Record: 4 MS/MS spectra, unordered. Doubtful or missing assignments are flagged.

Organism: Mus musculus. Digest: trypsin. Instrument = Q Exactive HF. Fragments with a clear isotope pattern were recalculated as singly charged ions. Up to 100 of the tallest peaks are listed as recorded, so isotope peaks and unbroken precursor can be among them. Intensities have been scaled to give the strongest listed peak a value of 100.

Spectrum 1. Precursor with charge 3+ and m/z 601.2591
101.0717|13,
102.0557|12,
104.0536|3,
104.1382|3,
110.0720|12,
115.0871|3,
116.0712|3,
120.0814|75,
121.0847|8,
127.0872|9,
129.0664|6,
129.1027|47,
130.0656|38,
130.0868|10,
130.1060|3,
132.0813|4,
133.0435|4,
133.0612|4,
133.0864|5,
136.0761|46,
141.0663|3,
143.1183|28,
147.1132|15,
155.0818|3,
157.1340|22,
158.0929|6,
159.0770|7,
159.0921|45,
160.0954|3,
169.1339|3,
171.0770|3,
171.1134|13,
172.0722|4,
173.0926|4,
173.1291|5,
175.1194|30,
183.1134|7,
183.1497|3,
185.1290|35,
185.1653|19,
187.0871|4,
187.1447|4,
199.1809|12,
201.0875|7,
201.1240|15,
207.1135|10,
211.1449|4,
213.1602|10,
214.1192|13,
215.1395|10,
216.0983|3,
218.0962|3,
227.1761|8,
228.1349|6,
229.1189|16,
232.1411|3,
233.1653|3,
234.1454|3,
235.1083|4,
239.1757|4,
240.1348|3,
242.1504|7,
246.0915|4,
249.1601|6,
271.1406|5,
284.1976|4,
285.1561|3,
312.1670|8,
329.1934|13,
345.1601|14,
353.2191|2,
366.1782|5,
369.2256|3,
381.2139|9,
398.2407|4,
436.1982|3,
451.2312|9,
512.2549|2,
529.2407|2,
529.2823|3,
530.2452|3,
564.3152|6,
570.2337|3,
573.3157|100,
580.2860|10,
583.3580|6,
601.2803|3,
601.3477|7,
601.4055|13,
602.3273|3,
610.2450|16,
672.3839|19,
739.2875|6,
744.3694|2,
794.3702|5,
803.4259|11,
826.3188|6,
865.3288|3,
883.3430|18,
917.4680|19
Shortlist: {"LDVGNFSWGSEC(+71.04)C(+57.02)TR": "75%"}
Peak annotations: {"102.0557": "Imm-E", "120.0814": "Imm-F", "121.0847": "Imm-F isotope", "133.0435": "Imm-C(cam)", "158.0929": "y1-17", "159.0921": "Imm-W", "160.0954": "Imm-W isotope", "175.1194": "y1", "201.1240": "a2", "229.1189": "b2", "271.1406": "internal VGN", "436.1982": "y3", "610.2450": "y4", "739.2875": "y5", "826.3188": "y6", "865.3288": "y7-18", "883.3430": "y7"}

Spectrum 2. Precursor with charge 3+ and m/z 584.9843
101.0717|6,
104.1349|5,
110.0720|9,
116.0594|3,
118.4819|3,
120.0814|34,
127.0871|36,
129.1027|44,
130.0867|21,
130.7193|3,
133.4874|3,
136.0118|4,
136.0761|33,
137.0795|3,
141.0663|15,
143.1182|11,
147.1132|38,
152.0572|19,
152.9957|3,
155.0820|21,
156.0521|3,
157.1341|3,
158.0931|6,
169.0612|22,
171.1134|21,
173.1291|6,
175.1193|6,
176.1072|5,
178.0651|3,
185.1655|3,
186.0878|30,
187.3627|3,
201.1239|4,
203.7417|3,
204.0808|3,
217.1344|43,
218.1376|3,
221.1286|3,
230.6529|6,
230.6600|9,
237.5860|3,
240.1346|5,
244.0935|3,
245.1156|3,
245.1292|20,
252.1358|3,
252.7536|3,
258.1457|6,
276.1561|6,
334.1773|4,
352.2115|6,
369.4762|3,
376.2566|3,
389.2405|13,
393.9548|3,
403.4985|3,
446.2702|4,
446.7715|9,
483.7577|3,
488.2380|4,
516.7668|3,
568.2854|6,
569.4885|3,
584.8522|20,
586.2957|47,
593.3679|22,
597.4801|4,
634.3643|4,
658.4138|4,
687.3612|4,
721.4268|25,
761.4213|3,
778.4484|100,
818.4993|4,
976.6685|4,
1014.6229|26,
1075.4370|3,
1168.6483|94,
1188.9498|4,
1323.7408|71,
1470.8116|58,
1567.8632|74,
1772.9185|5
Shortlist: {"ANPFGGASHAK(+57.02)GIVLEK": "20%", "ANPFGGASH(+57.02)AKGIVLEK": "20%"}
Peak annotations under the best match: {"110.0720": "Imm-H", "120.0814": "Imm-F", "129.1027": "y1-18", "130.0867": "y1-17", "147.1132": "y1", "158.0931": "a2", "169.0612": "b2-17", "186.0878": "b2", "258.1457": "y2-18", "276.1561": "y2", "389.2405": "y3", "658.4138": "y6", "1323.7408": "y13", "1470.8116": "y14", "1567.8632": "y15"}

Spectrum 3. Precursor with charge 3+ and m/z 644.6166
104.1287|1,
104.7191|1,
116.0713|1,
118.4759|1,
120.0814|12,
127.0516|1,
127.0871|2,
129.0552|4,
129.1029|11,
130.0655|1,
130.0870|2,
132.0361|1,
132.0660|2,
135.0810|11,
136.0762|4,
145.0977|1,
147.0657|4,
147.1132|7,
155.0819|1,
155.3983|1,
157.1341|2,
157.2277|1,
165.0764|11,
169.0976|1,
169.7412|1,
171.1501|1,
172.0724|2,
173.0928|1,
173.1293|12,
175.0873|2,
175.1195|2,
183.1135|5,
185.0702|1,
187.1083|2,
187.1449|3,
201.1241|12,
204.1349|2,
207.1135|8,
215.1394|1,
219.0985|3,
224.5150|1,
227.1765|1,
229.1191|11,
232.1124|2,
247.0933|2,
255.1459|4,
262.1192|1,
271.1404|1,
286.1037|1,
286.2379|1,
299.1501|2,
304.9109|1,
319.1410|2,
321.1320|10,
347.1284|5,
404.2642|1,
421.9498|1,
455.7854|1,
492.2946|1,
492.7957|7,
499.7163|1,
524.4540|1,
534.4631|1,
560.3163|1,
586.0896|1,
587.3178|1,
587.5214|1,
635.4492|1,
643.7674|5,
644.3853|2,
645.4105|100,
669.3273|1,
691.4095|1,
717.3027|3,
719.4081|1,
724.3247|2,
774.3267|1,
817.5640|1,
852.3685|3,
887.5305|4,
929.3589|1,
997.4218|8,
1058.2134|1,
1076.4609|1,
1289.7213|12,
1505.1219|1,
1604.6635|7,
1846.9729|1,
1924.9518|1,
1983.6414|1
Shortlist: {"LDVGNFSW(+15.99)GSEC(+57.02)C(+57.02)TRK": "70%"}
Peak annotations: {"120.0814": "Imm-F", "129.1029": "y1-18", "130.0870": "y1-17", "147.1132": "y1", "201.1241": "a2", "229.1191": "b2", "271.1404": "internal VGN", "319.1410": "internal GNF", "404.2642": "y3", "717.3027": "y11(2+)", "724.3247": "y5", "774.3267": "y12(2+)", "852.3685": "y14(2+)", "997.4218": "y8", "1604.6635": "y13"}

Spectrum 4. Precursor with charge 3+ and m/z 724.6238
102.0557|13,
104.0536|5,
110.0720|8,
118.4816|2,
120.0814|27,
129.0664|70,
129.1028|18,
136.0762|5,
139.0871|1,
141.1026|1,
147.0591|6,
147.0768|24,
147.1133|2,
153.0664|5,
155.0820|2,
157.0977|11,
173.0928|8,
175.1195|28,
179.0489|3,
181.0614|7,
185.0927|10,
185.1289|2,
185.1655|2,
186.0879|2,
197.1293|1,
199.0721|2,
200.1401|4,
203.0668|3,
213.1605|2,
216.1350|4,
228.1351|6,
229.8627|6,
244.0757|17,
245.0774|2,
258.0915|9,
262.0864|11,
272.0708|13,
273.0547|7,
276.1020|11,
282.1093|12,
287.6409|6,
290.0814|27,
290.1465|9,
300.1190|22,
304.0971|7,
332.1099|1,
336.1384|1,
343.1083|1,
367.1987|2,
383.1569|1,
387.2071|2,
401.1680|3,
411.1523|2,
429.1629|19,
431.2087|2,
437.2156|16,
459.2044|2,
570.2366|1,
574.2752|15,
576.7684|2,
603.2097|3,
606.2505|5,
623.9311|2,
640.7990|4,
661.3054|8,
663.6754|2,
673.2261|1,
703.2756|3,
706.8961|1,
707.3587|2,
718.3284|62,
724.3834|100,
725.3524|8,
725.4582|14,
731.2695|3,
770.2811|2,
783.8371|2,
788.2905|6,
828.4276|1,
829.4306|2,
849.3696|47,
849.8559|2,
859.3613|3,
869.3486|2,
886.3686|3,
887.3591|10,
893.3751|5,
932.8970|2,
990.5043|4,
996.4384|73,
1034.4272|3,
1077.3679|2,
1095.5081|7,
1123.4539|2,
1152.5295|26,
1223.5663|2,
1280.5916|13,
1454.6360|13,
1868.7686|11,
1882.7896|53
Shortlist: unassigned